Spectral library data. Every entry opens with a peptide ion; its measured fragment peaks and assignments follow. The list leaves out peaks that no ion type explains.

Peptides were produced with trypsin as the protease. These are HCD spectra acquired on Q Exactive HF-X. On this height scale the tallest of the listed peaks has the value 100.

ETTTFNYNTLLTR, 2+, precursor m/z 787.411
• 102.057  5 (a1)
• 120.083  15 (imm. F)
• 175.124  12 (y1)
• 203.105  23 (a2)
• 213.090  19 (b2-H2O)
• 221.131  7 (int(TF-CO))
• 231.100  15 (b2)
• 249.127  5 (int(TF))
• 262.122  6 (int(FN))
• 276.170  27 (y2)
• 278.117  9 (int(NY))
• 314.139  23 (b3-H2O)
• 379.165  21 (int(YNT))
• 389.254  31 (y3)
• 415.188  27 (b4-H2O)
• 502.341  16 (y4)
• 603.391  20 (y5)
• 717.435  43 (y6)
• 880.500  47 (y7)
• 977.520  12 (y8-NH3)
• 994.545  100 (y8)
• 1124.593  7 (y9-NH3)
• 1141.613  63 (y9)
• 1242.663  28 (y10)
• 1343.709  16 (y11)
Reliability: 99%

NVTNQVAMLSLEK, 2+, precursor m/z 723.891
• 101.073  11 (imm. Q)
• 102.057  8 (imm. E)
• 129.104  22 (y1-H2O)
• 147.115  9 (y1)
• 186.126  100 (a2)
• 198.090  9 (int(TN-H2O))
• 201.126  13 (int(VT))
• 214.121  42 (b2)
• 216.101  10 (int(TN))
• 228.137  7 (int(QV))
• 258.149  6 (y2-H2O)
• 276.160  5 (y2)
• 297.159  8 (b3-H2O)
• 315.171  12 (b3)
• 344.161  10 (int(TNQ))
• 389.244  5 (y3)
• 476.277  21 (y4)
• 589.365  11 (y5)
• 720.405  15 (y6)
• 791.443  47 (y7)
• 890.513  26 (y8)
• 1018.575  13 (y9)
• 1132.618  19 (y10)
• 1233.666  37 (y11)
Reliability: 90%

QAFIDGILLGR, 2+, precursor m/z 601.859
• 101.072  8 (a1)
• 120.082  60 (imm. F)
• 172.110  33 (a2)
• 175.121  7 (y1)
• 182.095  37 (b2-H2O)
• 183.079  7 (b2-NH3)
• 199.183  23 (int(IL-CO))
• 200.105  29 (b2)
• 227.178  14 (int(IL))
• 232.143  19 (y2)
• 233.168  25 (int(FI-CO))
• 261.163  12 (int(FI))
• 286.143  7 (int(IDG))
• 330.147  16 (b3-NH3)
• 345.228  15 (y3)
• 347.175  33 (b3)
• 376.191  7 (int(FID))
• 458.314  36 (y4)
• 557.277  13 (b5-H2O)
• 571.404  7 (y5)
• 592.850  75 (precursor-H2O(2+))
• 628.422  80 (y6)
• 743.454  100 (y7)
• 856.535  44 (y8)
• 1003.605  63 (y9)
• 1074.642  10 (y10)
Reliability: 99%

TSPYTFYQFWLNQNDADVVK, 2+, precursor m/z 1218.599
• 120.083  16 (imm. F)
• 129.104  19 (y1-H2O)
• 130.088  13 (y1-NH3)
• 136.077  16 (imm. Y)
• 147.115  35 (y1)
• 159.094  24 (imm. W)
• 233.131  37 (int(PY-CO))
• 246.185  30 (y2)
• 261.126  37 (int(PY))
• 268.133  16 (b3-H2O)
• 292.134  11 (int(YQ))
• 344.163  52 (int(PYT-H2O))
• 345.255  18 (y3)
• 362.175  50 (int(PYT))
• 431.199  13 (b4-H2O)
• 449.211  18 (b4)
• 460.287  17 (y4)
• 509.247  21 (int(PYTF))
• 531.324  22 (y5)
• 532.242  23 (b5-H2O)
• 540.251  12 (int(TFYQ))
• 550.257  11 (b5)
• 646.357  17 (y6)
• 672.311  25 (int(PYTFY))
• 679.318  32 (b6-H2O)
• 697.332  16 (b6)
• 760.392  27 (y7)
• 800.372  29 (int(PYTFYQ))
• 842.387  16 (b7-H2O)
• 860.396  13 (b7)
• 871.431  14 (y8-NH3)
• 888.449  25 (y8)
• 970.448  17 (b8-H2O)
• 988.463  12 (b8)
• 1002.498  93 (y9)
• 1115.580  96 (y10)
• 1117.510  14 (b9-H2O)
• 1124.558  32 (y18(2+))
• 1135.524  18 (b9)
• 1301.663  100 (y11)
• 1448.738  77 (y12)
• 1559.773  23 (y13-NH3)
• 1576.794  33 (y13)
• 1739.855  38 (y14)
• 1886.909  13 (y15)
Reliability: 99%

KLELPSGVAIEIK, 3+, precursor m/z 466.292
• 129.104  52 (y1-H2O)
• 130.088  50 (y1-NH3)
• 147.115  100 (y1)
• 228.137  20 (int(GVA))
• 242.189  9 (b2)
• 260.200  77 (y2)
• 314.175  17 (int(AIE))
• 325.702  6 (b6-H2O(2+))
• 341.223  8 (int(GVAI))
• 354.212  10 (b7-H2O(2+))
• 371.233  20 (b3)
• 389.245  13 (y3)
• 484.319  35 (b4)
• 502.330  18 (y4)
• 573.367  49 (y5)
• 707.415  8 (b7-H2O)
• 725.428  29 (b7)
• 729.460  9 (y7)
• 816.489  7 (y8)
• 824.502  6 (b8)
Reliability: 99%

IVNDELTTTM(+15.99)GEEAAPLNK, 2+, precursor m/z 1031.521
• 129.104  3 (y1-H2O)
• 147.114  3 (y1)
• 185.167  12 (a2)
• 211.147  2 (int(PL))
• 213.163  11 (b2)
• 230.080  7 (int(ND))
• 244.131  3 (y2-NH3)
• 261.159  16 (y2)
• 325.191  5 (int(PLN))
• 327.208  5 (b3)
• 329.149  3 (int(VND))
• 358.166  4 (int(DEL))
• 359.124  15 (int(NDE))
• 374.246  3 (y3)
• 442.234  7 (b4)
• 453.290  3 (y4-H2O)
• 454.275  5 (y4-NH3)
• 458.193  5 (int(VNDE))
• 471.299  100 (y4)
• 472.210  14 (int(NDEL))
• 542.337  17 (y5)
• 543.281  3 (a5)
• 553.269  3 (b5-H2O)
• 554.254  5 (b5-NH3)
• 571.279  14 (b5)
• 613.374  7 (y6)
• 667.340  2 (b6-NH3)
• 684.367  5 (b6)
• 742.419  6 (y7)
• 767.409  3 (b7-H2O)
• 785.417  3 (b7)
• 868.453  3 (b8-H2O)
• 871.460  2 (y8)
• 928.487  12 (y9)
• 1011.518  2 (y10-CH4SO)
• 1075.521  8 (y10)
• 1112.566  5 (y11-CH4SO)
• 1176.573  13 (y11)
• 1213.622  5 (y12-CH4SO)
• 1259.621  2 (y12-H2O)
• 1277.622  14 (y12)
• 1314.677  5 (y13-CH4SO)
• 1378.670  19 (y13)
• 1427.762  3 (y14-CH4SO)
• 1491.757  7 (y14)
Reliability: 99%